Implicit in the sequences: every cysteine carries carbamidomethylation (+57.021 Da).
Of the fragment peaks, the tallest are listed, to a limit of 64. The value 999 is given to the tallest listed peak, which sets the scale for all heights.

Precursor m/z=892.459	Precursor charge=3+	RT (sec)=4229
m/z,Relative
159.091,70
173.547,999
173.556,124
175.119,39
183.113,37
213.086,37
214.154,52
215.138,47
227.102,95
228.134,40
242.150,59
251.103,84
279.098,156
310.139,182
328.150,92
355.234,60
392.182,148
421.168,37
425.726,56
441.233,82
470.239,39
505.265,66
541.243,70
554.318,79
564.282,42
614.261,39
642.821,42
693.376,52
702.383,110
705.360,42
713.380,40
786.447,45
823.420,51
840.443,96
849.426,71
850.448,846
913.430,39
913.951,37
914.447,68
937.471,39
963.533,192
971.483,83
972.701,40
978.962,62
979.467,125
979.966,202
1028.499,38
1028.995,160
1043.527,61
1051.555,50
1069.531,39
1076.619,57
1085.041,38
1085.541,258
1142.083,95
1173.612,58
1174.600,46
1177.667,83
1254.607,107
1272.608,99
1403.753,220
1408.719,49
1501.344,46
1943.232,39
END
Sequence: QILIDEAGMATEPETLIPLVCFSK, strong
Elemental formula: C119H195N27O38S2 | Theoretical neutral mass: 2674.3598 Da | Matched intensity: 42% | Measured neutral mass: 2674.355 Da | Residues the ladder does not order: Q1-I2, I4-G8, A10-E12, P13-E14, P18-V20, C21-K24
Assigned peaks: 214.154 = a2, 242.150 = b2, 310.139 = internal-TEP-H2O, 328.150 = internal-TEP, 355.234 = b3, 425.726 = y7++, 441.233 = internal-PETL, 470.239 = internal-PLVC, 541.243 = y4, 554.318 = internal-PETLI, 693.376 = y12-H2O++, 702.383 = y12++, 823.420 = b8-NH3, 840.443 = b8, 850.448 = y7, 963.533 = y8, 971.483 = b9, 1076.619 = y9, 1177.667 = y10, 1254.607 = b12-H2O, 1272.608 = b12, 1403.753 = y12

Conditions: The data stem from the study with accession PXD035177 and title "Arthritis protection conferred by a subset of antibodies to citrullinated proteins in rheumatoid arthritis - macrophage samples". Source organism: Mus musculus. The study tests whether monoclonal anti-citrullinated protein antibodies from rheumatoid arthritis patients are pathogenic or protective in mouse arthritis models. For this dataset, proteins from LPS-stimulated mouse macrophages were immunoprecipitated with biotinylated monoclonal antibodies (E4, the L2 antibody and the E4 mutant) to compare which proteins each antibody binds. Conditions of this sample: material: macrophage protein extract; treatment: LPS stimulation overnight; dose: 500 ng/ml LPS; extract: immunoprecipitation with biotinylated monoclonal antibody. The protease used was trypsin. Instrument = Orbitrap Fusion Lumos; fragmentation = HCD.